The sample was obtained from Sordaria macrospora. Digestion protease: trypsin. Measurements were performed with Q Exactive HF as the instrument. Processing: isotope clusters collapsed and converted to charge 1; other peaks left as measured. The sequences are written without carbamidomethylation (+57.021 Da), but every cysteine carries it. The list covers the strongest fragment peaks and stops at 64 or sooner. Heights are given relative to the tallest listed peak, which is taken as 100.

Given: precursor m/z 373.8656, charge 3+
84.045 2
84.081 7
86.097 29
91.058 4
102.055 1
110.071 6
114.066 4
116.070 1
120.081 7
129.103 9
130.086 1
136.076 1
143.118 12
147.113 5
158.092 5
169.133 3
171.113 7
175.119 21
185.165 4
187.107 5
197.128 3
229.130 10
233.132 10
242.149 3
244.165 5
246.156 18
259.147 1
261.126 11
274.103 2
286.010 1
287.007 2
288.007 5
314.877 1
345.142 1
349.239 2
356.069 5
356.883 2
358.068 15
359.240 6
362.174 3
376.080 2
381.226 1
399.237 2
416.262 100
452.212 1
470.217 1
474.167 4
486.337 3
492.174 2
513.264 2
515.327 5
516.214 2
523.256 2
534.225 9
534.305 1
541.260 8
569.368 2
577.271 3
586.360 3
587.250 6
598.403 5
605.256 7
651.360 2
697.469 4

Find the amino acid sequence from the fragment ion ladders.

With a charge of 3+, the precursor at m/z 373.8656 amounts to 1118.575 Da as a neutral molecule.

y series read C-terminus first; origin at water plus a proton (19.018):
y1 175.119: +156.101 = R
y2 246.156: +71.037 = A
y3 359.240: +113.084 = L/I
y4 416.262: +57.022 = G
y5 515.327: +99.065 = V
y6 586.360: +71.033 = A
From the last y ion to the intact peptide (MH+): 533.22 = an unread stretch

In the b series, reading runs from the N-terminus and begins at a proton (1.007):
b2 261.126: +260.119 = a gap consistent with L/I + M(+15.99), or P + Y
b3 362.174: +101.048 = T
b5 534.225: +172.051 = a gap consistent with D + G
b6 605.256: +71.031 = A

Partial sequence: [gap 260.119]T[gap 172.051]AVGLAR. Mass does not tell L from I, so L stands for either.

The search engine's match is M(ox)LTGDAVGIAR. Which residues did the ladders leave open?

M(ox)L accounts for the 260.119 gap (calc. 260.119).
GD accounts for the 172.051 gap (calc. 172.048).
The whole peptide comes to 1118.575 Da, against 1118.575 measured.

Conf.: confident
Annotation:
* 175.12 = y(1)
* 246.16 = y(2)
* 359.24 = y(3)
* 416.26 = y(4)
* 515.33 = y(5)
* 586.36 = y(6)
* 261.13 = b(2)
* 362.17 = b(3)
* 534.23 = b(5)
* 605.26 = b(6)
* 158.09 = y(1)-NH3
* 229.13 = y(2)-NH3
* 399.24 = y(4)-NH3
* 197.13 = b(2)-CH4SO
* 516.21 = b(5)-H2O
* 541.26 = b(6)-CH4SO
* 587.25 = b(6)-H2O
* 233.13 = a(2)
* 143.12 = int(AV-CO)
* 171.11 = int(AV)
* 242.15 = int(GIA)
* 274.10 = int(TGD)
* 345.14 = int(TGDA)
* 86.10 = Imm-L/I